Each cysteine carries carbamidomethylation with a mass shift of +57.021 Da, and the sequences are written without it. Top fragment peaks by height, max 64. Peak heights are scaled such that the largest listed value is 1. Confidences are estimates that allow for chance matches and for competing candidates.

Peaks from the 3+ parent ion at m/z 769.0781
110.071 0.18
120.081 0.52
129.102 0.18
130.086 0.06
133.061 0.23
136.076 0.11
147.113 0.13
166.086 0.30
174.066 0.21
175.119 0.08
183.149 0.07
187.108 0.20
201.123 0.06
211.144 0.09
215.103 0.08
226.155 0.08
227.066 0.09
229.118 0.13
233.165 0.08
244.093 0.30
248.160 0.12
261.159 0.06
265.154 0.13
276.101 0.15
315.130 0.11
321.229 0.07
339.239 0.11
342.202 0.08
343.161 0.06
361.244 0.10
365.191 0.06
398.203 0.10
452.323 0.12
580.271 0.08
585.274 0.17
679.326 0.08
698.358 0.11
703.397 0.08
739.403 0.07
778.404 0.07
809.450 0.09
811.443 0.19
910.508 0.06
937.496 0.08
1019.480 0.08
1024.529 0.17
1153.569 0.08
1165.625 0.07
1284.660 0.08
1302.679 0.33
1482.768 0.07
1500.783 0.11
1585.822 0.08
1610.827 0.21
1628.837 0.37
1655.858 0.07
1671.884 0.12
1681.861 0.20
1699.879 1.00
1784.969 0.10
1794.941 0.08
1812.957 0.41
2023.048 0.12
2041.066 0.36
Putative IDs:
1) KPIINAGDGIGEHPTQALLDVF | firm, 99%
PTMs: none
Formula: C104H165N27O32
Explained intensity: 66%
Bond coverage: 12 of 21
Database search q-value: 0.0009
Observed mass: 2304.212 Da
Stretches of unproven order: K1-P2, N5-D8, G9-E12, P14-T15, L19-D20
Assigned peaks: b17+ 1699.879, imm(F) 120.081, b18+ 1812.957, b16+ 1628.837, b20+ 2041.066, b13+ 1302.679, y1+ 166.086, internal AGD 244.093, b16-H2O+ 1610.827, b17-H2O+ 1681.861, internal DV-CO 187.108, imm(H) 110.071, internal LD 229.118, y2+ 265.154, a17+ 1671.884, b20-H2O+ 2023.048, b4+ 452.323, b3+ 339.239, b15+ 1500.783, a18+ 1784.969, internal PTQA 398.203, b8+ 809.450, internal PI 211.144, b18-H2O+ 1794.941, b13-H2O+ 1284.660, internal DV 215.103, internal LLD 342.202, b2+ 226.155, internal PI-CO 183.149, b3-H2O+ 321.229, b15-H2O+ 1482.768, b12+ 1165.625, internal LD-CO 201.123, internal GDGI 343.161

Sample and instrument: The study's record names Spodoptera frugiperda and Trichoplusia ni. Recorded for this sample: strain: Sf21; material: cells; extract: tryptic peptides, high pH reversed-phase prefractionated; method: MaxQuant Andromeda peak list, HCD FTMS. Peptides were produced with trypsin as the protease. These are deconvoluted peaks, so an ion of higher charge, the precursor included, can appear at its 1+ m/z.